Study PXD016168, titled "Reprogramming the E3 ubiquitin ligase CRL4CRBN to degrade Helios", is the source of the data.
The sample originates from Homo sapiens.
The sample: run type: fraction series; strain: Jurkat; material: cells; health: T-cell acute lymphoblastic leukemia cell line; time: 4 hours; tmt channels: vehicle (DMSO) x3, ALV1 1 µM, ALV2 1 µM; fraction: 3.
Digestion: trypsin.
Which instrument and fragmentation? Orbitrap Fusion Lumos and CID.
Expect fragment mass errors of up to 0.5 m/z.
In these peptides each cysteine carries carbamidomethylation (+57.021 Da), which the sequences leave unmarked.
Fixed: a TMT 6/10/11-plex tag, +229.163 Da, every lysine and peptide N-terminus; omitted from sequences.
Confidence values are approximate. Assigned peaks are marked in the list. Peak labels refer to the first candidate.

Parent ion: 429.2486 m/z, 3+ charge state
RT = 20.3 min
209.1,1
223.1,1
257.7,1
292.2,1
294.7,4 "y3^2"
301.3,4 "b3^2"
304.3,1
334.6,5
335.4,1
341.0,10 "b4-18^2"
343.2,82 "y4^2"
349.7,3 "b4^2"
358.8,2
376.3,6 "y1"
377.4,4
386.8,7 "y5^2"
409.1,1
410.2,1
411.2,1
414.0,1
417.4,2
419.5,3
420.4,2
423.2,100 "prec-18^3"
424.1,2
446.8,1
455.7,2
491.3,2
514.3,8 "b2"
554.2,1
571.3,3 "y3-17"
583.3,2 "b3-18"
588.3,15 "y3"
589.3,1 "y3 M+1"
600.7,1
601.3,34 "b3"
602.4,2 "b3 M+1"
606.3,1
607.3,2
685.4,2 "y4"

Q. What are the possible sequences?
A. {"FHSPPDK": "very strong, 99%"}

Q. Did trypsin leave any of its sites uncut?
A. There are none.

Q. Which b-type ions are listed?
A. b2, b3 and b4.